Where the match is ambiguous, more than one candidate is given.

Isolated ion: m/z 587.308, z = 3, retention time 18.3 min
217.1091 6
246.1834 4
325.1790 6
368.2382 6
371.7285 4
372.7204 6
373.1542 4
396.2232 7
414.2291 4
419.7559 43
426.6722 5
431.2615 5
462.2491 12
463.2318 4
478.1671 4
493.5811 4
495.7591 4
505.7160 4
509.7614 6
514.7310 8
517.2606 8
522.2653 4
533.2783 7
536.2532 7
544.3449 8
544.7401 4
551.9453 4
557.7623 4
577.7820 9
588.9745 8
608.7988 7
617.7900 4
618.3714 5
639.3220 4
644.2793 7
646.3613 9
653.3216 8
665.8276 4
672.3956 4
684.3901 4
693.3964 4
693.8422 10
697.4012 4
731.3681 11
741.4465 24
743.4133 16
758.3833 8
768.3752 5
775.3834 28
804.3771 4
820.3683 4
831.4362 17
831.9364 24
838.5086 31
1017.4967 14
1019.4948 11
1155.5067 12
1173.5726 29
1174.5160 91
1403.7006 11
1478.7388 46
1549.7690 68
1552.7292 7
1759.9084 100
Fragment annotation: 246.1834 -> y2 +VK; 431.2615 -> y4 +GQ; 544.3449 -> y5 +L; 1017.4967 -> y9; 577.7820 -> y10++ +H; 1478.7388 -> y13 +PNI; 493.5811 -> y13+++; 1549.7690 -> y14 +A; 775.3834 -> y14++; 517.2606 -> y14+++; 831.9364 -> y15++ +L; 743.4133 -> b7; 608.7988 -> b11++; 693.8422 -> b13++ +LG; 414.2291 -> y4-NH3; 731.3681 -> y13-NH3++; 1759.9084 -> p; 396.2232 -> internal LAPN
Best candidate: PLAPNIHPTC[Carbamidomethyl]DLGQVK, secure, 99%
Modified residues: carbamidomethylation on C10 | Formula: C77H126N22O23S | Calculated mass: 1758.9087 Da | Bond coverage: 9 of 15 | Protein: Glycerol-3-phosphate dehydrogenase [NAD(P)+] (gpsA, B2UQ94) | Location: 59-74 | Protein's organism: Akkermansia muciniphila | Observed mass: 1758.902 Da | Peptide ends: one end was not made by the enzyme | Residues the ladder does not order: P4-I6, P8-D11, V15-K16

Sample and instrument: The biological material was derived from Akkermansia muciniphila ATCC BAA-835. The sample: strain: ATCC BAA-835; treatment: monoculture; medium: BHI base medium; material: cell pellet; time: 24 h. The proteins had been digested by trypsin. Acquisition was done on timsTOF Pro.